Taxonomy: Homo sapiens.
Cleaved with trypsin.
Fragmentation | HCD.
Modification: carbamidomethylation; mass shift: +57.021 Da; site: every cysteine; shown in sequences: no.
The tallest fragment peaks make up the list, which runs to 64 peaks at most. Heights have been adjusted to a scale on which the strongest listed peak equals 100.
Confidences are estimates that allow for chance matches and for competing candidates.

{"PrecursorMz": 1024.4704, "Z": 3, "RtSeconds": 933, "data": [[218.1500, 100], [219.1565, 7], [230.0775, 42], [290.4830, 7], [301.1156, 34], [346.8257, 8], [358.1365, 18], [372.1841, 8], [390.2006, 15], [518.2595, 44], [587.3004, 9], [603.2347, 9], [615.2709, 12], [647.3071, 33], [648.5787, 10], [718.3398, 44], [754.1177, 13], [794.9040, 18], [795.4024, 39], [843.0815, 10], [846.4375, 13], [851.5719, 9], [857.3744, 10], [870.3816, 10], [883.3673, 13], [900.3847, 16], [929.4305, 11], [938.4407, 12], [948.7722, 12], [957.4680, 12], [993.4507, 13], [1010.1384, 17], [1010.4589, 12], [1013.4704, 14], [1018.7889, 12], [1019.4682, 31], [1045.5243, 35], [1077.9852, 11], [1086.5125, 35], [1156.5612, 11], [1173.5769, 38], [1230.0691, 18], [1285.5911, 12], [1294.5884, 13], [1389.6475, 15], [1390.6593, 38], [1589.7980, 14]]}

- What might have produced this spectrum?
  [Carbamyl]-ADAGKEGNNPAENGDAKTDQAQKAEGAGDAK (99%)

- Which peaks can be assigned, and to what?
  218.1500 = y_2+, 230.0775 = b_2+, 301.1156 = b_3+, 358.1365 = b_4+, 372.1841 = y_4-H2O+, 390.2006 = y_4+, 518.2595 = y_6+, 587.3004 = y_12++, 615.2709 = b_6+, 647.3071 = y_7+, 718.3398 = y_8+, 794.9040 = y_16++, 846.4375 = y_9+, 883.3673 = b_9-NH3+, 900.3847 = b_9+, 929.4305 = y_19-NH3++, 957.4680 = y_10-NH3+, 993.4507 = y_20-H2O++, 1018.7889 = parent-NH3+++, 1045.5243 = y_11+, 1077.9852 = y_22-NH3++, 1086.5125 = y_22++, 1156.5612 = y_12-NH3+, 1173.5769 = y_12+, 1389.6475 = y_14+